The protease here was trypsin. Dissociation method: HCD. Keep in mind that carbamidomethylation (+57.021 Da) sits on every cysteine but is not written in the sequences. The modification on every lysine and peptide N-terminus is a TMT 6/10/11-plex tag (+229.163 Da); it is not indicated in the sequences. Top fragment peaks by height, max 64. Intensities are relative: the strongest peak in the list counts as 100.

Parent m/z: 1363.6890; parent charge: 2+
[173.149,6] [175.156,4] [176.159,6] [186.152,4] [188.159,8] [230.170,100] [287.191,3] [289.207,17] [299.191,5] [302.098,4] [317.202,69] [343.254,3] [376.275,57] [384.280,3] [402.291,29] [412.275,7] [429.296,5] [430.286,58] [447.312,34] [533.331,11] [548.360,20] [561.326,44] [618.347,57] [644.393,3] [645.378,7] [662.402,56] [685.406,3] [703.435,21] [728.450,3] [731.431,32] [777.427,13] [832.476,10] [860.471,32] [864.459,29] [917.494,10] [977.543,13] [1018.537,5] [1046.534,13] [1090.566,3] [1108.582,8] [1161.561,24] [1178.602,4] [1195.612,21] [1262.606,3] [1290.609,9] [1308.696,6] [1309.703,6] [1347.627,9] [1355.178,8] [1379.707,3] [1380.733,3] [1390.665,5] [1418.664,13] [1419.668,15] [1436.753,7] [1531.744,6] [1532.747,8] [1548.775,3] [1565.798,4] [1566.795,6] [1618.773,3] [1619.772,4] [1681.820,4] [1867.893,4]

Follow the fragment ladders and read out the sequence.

The precursor ion at m/z 1363.6890 carries charge 2+, so its neutral mass is 2725.363 Da.

Take water plus a proton (19.018) as the start and read the y series from the C-terminus:
y1 376.275: +357.257 = K(+229.16)
y2 447.312: +71.037 = A
y3 548.360: +101.048 = T
y4 662.402: +114.042 = N
y5 777.427: +115.025 = D
y6 864.459: +87.032 = S
y7 977.543: +113.084 = L/I
y8 1108.582: +131.039 = M
y9 1195.612: +87.030 = S
y10 1308.696: +113.084 = L/I
y ion 1436.753: +128.057 = a gap that may be Q, or A + G (this step gives no order)
y ion 1565.798: +129.045 = E
Step from the final y ion to the whole peptide (MH+): 1160.57 = a gap of unknown composition

In the b series, reading runs from the N-terminus and begins at a proton (1.007):
b1 317.202: +316.195 = S with the terminal +229.16
b2 430.286: +113.084 = L/I
b3 561.326: +131.040 = M
b4 618.347: +57.021 = G
b5 731.431: +113.084 = L/I
b6 860.471: +129.040 = E
b7 917.494: +57.023 = G
b8 1046.534: +129.040 = E
b9 1161.561: +115.027 = D
b10 1290.609: +129.048 = E
b11 1347.627: +57.018 = G
b12 1418.664: +71.037 = A
b13 1531.744: +113.080 = L/I
b14 1618.773: +87.029 = S

The matched peptide is SIMGLEGEDEGAISMLSDNTAK, calculated mass 2725.356 Da. Note that the steps do not separate L from I.

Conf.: 99%
Annotation: intact tag at 230.170 | a1 at 289.207 | internal-GED at 302.098 | b1 at 317.202 | y1 at 376.275 | a2 at 402.291 | b2-H2O at 412.275 | b2 at 430.286 | y2 at 447.312 | a3 at 533.331 | y3 at 548.360 | b3 at 561.326 | b4 at 618.347 | y4-H2O at 644.393 | y4-NH3 at 645.378 | y4 at 662.402 | a5 at 703.435 | b5 at 731.431 | y5 at 777.427 | a6 at 832.476 | b6 at 860.471 | y6 at 864.459 | b7 at 917.494 | y7 at 977.543 | a8 at 1018.537 | b8 at 1046.534 | y8-H2O at 1090.566 | y8 at 1108.582 | b9 at 1161.561 | y9 at 1195.612 | a10 at 1262.606 | b10 at 1290.609 | y10 at 1308.696 | y10 M+1 at 1309.703 | b11 at 1347.627 | prec-NH3++ at 1355.178 | a12 at 1390.665 | b12 at 1418.664 | b12 M+1 at 1419.668 | y12 at 1436.753 | b13 at 1531.744 | b13 M+1 at 1532.747 | y13-NH3 at 1548.775 | y13 at 1565.798 | y13 M+1 at 1566.795 | b14 at 1618.773 | b14 M+1 at 1619.772